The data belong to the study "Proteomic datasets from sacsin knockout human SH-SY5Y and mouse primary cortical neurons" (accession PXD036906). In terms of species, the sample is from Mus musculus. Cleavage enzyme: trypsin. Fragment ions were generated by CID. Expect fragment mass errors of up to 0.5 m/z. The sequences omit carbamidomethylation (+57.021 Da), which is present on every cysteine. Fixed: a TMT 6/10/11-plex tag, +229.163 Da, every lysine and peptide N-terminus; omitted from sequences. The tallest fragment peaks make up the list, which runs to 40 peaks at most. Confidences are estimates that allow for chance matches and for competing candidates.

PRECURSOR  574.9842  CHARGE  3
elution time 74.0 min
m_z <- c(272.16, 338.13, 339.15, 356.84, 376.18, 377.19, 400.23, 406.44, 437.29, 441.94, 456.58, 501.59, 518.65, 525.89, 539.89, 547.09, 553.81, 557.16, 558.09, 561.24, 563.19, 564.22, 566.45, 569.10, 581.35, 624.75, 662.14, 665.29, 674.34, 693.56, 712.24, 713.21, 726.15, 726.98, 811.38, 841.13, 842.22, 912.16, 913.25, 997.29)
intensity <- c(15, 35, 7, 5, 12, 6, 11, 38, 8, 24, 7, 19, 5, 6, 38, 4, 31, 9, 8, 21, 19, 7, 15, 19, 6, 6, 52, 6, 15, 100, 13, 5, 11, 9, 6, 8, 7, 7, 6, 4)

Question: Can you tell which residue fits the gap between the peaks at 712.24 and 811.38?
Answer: The spacing of 99.14 matches valine (V), whose residue mass is 99.07.

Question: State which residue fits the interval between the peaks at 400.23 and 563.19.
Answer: Delta = 162.96; match: tyrosine (Y) (residue mass 163.06).

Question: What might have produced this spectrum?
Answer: QLAGLVADYYQPR
Confidence: high
Alternative assignments: -

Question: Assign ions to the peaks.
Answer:
y2	272.16
y3	400.23
b6++	406.44
b7++	441.94
y7++	456.58
y9-H2O++	553.81
y4	563.19
y4 13C	564.22
p-H2O+++	569.10
b10++	662.14
y12-H2O++	674.34
b5	712.24
b5 13C	713.21
y5	726.15
b6	811.38
y6	841.13
y7	912.16
b8	997.29